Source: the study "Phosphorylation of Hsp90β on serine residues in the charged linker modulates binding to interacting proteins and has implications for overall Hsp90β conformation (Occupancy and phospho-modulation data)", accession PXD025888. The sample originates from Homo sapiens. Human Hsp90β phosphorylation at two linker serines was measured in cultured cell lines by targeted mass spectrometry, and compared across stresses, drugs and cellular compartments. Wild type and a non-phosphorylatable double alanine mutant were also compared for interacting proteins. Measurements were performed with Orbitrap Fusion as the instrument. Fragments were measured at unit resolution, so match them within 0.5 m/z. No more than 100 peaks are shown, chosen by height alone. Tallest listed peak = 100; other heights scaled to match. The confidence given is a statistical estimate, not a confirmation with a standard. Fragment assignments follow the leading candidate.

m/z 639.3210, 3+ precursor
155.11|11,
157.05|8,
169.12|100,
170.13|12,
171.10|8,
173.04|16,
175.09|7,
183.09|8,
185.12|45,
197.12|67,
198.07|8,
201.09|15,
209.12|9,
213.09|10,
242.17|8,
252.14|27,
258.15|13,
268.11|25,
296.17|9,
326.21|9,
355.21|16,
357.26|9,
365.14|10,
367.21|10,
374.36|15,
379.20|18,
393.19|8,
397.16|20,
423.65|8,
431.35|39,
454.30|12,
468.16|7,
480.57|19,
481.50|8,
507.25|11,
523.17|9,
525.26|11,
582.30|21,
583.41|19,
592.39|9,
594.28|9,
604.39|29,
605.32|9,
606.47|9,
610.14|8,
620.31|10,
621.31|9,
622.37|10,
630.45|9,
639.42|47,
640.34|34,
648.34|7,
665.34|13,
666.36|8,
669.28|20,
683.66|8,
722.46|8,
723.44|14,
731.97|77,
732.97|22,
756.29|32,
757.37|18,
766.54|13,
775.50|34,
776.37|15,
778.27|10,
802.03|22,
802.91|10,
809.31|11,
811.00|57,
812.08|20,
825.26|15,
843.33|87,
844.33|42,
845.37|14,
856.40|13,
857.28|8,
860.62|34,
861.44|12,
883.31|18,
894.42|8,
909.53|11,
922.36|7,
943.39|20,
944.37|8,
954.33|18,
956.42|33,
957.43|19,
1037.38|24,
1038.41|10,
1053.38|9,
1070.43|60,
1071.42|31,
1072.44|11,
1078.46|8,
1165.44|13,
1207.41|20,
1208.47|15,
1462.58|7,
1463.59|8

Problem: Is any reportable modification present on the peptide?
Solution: Yes. Mods: a heavy SILAC label on R20.

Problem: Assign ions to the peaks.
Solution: 169.12 -> a2; 185.12 -> y1; 197.12 -> b2; 268.11 -> a3; 296.17 -> b3; 367.21 -> b4; 397.16 -> y3; 423.65 -> b9 2+; 454.30 -> b5; 468.16 -> y4; 507.25 -> y5-H2O; 525.26 -> y5; 582.30 -> y6; 604.39 -> y12 2+; 620.31 -> b7-H2O; 669.28 -> y7; 683.66 -> y14 2+; 731.97 -> y15 2+; 756.29 -> y8; 757.37 -> y8 iso1; 775.50 -> y16 2+; 809.31 -> b18 2+; 811.00 -> y17 2+; 843.33 -> y9; 844.33 -> y9 iso1; 860.62 -> y18 2+; 956.42 -> y10; 957.43 -> y10 iso1; 1070.43 -> y11; 1071.42 -> y11 iso1; 1207.41 -> y12; 1208.47 -> y12 iso1; 1462.58 -> y15; 1463.59 -> y15 iso1

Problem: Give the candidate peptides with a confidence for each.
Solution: VPVASPSAHNISSSGGAPDR[Label:13C(6)15N(4)] (99%)